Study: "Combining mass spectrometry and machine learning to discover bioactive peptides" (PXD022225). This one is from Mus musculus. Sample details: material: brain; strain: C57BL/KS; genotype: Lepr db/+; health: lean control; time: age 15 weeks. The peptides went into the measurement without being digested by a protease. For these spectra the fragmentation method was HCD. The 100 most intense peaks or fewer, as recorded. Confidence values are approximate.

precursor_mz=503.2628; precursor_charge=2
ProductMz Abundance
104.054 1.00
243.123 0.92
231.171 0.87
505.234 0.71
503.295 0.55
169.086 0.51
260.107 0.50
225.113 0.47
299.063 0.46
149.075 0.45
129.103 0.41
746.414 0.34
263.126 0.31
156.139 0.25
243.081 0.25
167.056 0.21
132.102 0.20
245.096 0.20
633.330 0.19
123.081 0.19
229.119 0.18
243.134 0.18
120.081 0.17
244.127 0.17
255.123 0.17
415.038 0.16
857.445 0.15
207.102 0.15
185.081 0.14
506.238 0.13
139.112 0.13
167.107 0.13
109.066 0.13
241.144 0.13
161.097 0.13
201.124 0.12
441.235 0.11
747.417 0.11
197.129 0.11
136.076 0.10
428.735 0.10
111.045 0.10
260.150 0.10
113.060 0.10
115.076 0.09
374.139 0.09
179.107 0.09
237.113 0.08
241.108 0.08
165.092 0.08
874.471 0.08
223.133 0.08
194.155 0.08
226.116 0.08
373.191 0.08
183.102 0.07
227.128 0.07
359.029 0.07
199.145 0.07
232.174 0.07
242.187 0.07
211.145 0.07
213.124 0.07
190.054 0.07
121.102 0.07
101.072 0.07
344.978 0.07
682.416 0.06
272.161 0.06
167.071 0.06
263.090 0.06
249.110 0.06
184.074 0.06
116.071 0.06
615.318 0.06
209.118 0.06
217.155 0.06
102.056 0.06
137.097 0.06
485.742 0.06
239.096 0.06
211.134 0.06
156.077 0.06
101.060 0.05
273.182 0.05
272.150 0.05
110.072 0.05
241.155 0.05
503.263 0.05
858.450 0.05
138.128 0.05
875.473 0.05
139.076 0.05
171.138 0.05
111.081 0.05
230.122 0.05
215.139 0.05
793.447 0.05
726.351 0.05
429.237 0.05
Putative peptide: MQLKPM[Oxidation]EI (secure)
Modified residues: oxidation on M6
Mass error: +7.5 ppm
Explained intensity: 30%
Bonds covered: 5 of 7
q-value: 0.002
Source protein: Ubiquitin carboxyl-terminal hydrolase isozyme L1 (Uchl1, Q9R0P9)
Protein's organism: Mus musculus
Precursor neutral mass: 1004.511 Da
Residues whose order the peaks leave open: P5-E7
Peak identities:
132.102  y1
505.234  y4
633.330  y5
746.414  y6
874.471  y7
260.107  b2
373.191  b3
243.134  y2-H2O
441.235  y4-CH4SO
615.318  y5-H2O
682.416  y6-CH4SO
857.445  y7-NH3
428.735  y7-H2O++
243.081  b2-NH3
503.263  precursor++
374.139  internal PM[Oxidation]E
101.072  imm Q
102.056  imm E
104.054  imm M
429.237  y7-H2O++ isotope
506.238  y4 isotope
747.417  y6 isotope
858.450  y7-NH3 isotope
875.473  y7 isotope